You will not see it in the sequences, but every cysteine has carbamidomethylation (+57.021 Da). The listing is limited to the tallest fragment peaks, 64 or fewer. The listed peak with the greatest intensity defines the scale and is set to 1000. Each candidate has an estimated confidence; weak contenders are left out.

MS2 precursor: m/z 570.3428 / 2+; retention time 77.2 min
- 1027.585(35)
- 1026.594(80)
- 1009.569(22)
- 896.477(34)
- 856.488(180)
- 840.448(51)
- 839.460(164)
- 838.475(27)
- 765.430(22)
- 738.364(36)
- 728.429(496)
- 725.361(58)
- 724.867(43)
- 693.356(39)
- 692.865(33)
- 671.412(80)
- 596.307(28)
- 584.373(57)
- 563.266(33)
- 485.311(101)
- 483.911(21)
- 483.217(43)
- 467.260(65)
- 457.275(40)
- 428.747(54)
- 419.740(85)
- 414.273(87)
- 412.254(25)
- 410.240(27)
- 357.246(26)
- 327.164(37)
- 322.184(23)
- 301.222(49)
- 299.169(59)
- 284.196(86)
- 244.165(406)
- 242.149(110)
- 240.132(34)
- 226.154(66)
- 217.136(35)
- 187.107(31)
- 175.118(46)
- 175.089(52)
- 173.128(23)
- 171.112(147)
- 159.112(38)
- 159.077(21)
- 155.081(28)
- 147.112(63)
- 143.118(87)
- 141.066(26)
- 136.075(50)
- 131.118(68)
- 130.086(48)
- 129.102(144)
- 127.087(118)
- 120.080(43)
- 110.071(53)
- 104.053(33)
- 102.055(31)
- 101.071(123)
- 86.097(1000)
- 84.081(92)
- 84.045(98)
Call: LGLQGSVAGLPK
Probability correct: 99%
Modified residues: none; Elemental formula: C51H90N14O15; Calculated mass: 1138.6710 Da; Mass error: +0.0 ppm; Intensity explained: 75%; Backbone bonds with an ion: 11 of 11; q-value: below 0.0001; Organism: Bacillus atrophaeus; Observed mass: 1138.671 Da
Fragment assignments: 147.112 [y(1)] | 244.165 [y(2)] | 357.246 [y(3)] | 414.273 [y(4)] | 485.311 [y(5)] | 584.373 [y(6)] | 671.412 [y(7)] | 728.429 [y(8)] | 856.488 [y(9)] | 428.747 [y(9)++] | 1026.594 [y(11)] | 171.112 [b(2)] | 284.196 [b(3)] | 412.254 [b(4)] | 129.102 [y(1)-H2O] | 130.086 [y(1)-NH3] | 226.154 [y(2)-H2O] | 838.475 [y(9)-H2O] | 839.460 [y(9)-NH3] | 419.740 [y(9)-H2O++] | 1009.569 [y(11)-NH3] | 765.430 [b(9)-H2O] | 143.118 [a(2)] | 159.112 [internal SV-CO] | 187.107 [internal SV] | 242.149 [internal LQ] | 299.169 [internal GLQ] | 84.045 [imm. Q-NH3] | 84.081 [imm. K-NH3] | 86.097 [imm. L/I] | 101.071 [imm. Q]

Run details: Origin (species): Bacillus atrophaeus ATCC 9372. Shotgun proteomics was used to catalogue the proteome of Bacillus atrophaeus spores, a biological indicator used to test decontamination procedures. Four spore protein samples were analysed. Peptides were generated by digestion with trypsin. Instrument used: Q Exactive HF.